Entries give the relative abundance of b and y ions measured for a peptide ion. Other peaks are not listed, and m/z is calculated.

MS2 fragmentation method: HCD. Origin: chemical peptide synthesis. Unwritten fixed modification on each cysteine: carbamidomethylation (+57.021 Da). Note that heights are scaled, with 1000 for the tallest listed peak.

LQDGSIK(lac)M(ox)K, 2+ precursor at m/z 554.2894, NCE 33
-----
147.11   78 y1
242.15   413 b2
294.15   266 y2
304.18   10 y4 2+
347.69   9 y5 2+
357.18   87 b3
376.20   12 y6 2+
414.20   6 b4
494.26   357 y3
497.75   36 y8 2+
501.23   19 b5
607.35   115 y4
694.38   71 y5
751.40   334 y6
866.43   1000 y7
994.49   59 y8
-----

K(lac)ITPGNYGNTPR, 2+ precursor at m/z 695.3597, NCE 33
-----
175.12   56 y1
272.17   49 y2
314.21   209 b2
373.22   22 y3
415.26   343 b3
488.24   148 y9 2+
538.76   100 y10 2+
544.28   84 y5
707.35   74 y6
821.39   84 y7
878.41   92 y8
975.46   1000 y9
1076.51   536 y10
1189.60   55 y11
-----

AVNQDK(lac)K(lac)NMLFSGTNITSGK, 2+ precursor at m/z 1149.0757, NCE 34
-----
147.11   255 y1
204.13   362 y2
285.16   182 b3
291.17   515 y3
392.21   1000 y4
505.30   242 y5
619.34   216 y6
777.41   353 y8
864.44   665 y9
1011.51   536 y10
-----

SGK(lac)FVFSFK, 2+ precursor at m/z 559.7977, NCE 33
-----
145.06   116 b2
147.11   280 y1
294.18   283 y2
345.18   982 b3
381.21   538 y3
487.77   91 y7 2+
492.25   92 b4
516.28   14 y8 2+
528.28   577 y4
591.31   27 b5
627.35   457 y5
774.42   1000 y6
974.53   145 y7
1031.56   61 y8
-----

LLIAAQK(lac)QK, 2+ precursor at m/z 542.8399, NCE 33
-----
147.11   94 y1
227.18   698 b2
275.17   53 y2
340.26   62 b3
373.21   17 y6 2+
429.76   51 y7 2+
475.29   237 y3
603.35   132 y4
674.38   524 y5
745.42   1000 y6
858.50   769 y7
971.59   86 y8
-----

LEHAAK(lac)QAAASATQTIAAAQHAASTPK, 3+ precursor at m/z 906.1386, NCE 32
-----
147.11   218 y1
173.11   5 y3 2+
226.12   40 b4 2+
243.13   41 b2
244.17   911 y2
345.21   228 y3
356.19   8 y7 2+
361.70   12 b6 2+
380.19   624 b3
425.72   46 b7 2+
432.25   118 y4
451.23   319 b4
455.74   43 y9 2+
461.24   325 b8 2+
491.26   286 y10 2+
496.76   239 b9 2+
503.28   140 y5
522.27   288 b5
526.78   124 y11 2+
532.28   250 b10 2+
574.32   226 y6
575.80   92 b11 2+
583.32   156 y12 2+
611.31   89 b12 2+
633.84   56 y13 2+
661.84   96 b13 2+
697.87   22 y14 2+
711.38   302 y7
722.38   382 b6
725.87   23 b14 2+
776.39   271 b15 2+
783.92   37 y16 2+
827.43   6 y17 2+
832.93   10 b16 2+
839.44   236 y8
850.44   334 b7
862.95   5 y18 2+
868.45   17 b17 2+
898.47   20 y19 2+
910.47   542 y9
921.48   266 b8
933.99   7 y20 2+
939.49   7 b19 2+
981.51   517 y10
992.52   220 b9
998.02   11 y21 2+
1052.55   1000 y11
1063.55   348 b10
1072.05   19 b21 2+
1098.07   41 y22 2+
1107.57   17 b22 2+
1133.59   151 y23 2+
1143.09   20 b23 2+
1150.59   114 b11
1165.63   292 y12
1186.60   8 b24 2+
1221.62   80 b12
1266.68   304 y13
1322.67   41 b13
1394.74   64 y14
1450.73   3 b14
1495.79   65 y15
1551.78   10 b15
1566.82   31 y16
1724.89   3 y18
1735.90   13 b17
1795.93   8 y19
-----